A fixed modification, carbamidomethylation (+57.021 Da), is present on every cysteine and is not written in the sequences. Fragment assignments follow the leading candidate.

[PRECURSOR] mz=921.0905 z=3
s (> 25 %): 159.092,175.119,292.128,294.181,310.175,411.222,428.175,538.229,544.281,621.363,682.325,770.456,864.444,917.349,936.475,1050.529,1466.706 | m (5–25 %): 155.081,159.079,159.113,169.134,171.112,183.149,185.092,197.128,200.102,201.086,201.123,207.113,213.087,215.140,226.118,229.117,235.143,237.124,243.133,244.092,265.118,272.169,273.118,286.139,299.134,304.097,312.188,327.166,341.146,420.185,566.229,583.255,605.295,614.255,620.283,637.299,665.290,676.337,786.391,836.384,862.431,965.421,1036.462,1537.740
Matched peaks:
* 621.36 = y5
* 159.09 = imm. W
* 428.18 = int. PSNE
* 1050.53 = y8
* 864.44 = y7
* 411.22 = y3
* 1466.71 = y12
* 310.18 = y2
* 682.33 = b6
* 273.12 = b3
* 665.29 = b6-NH3
* 566.23 = b5-NH3
* 299.13 = int. PSN
* 614.26 = int. PSNEW
* 583.26 = b5
* 420.19 = b4
* 341.15 = int. NEP
* 159.08 = b2
* 304.10 = int. GMD
Possible peptides:
1. TGNFYVPSNEWGMDIWNEPITYK - 99%
Modified residues: none | Theoretical neutral mass: 2760.2530 Da | Matched intensity: 47% | Bond coverage: 11 of 22 | Source protein: Quinoprotein ethanol dehydrogenase (SPO1508, Q5LTA6) | Organism: Ruegeria pomeroyi | Order not fixed by the main ion series: T1-G2, P7-W11, G12-I15, N17-E18, P19-I20, Y22-K23

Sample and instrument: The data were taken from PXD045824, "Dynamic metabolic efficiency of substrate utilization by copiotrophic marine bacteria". The study covers Alteromonas macleodii and Ruegeria pomeroyi DSS-3. Sample details: strain: DSS-3; material: cells; medium: acetate. Digestion enzyme: trypsin. Acquisition instrument: Orbitrap Fusion.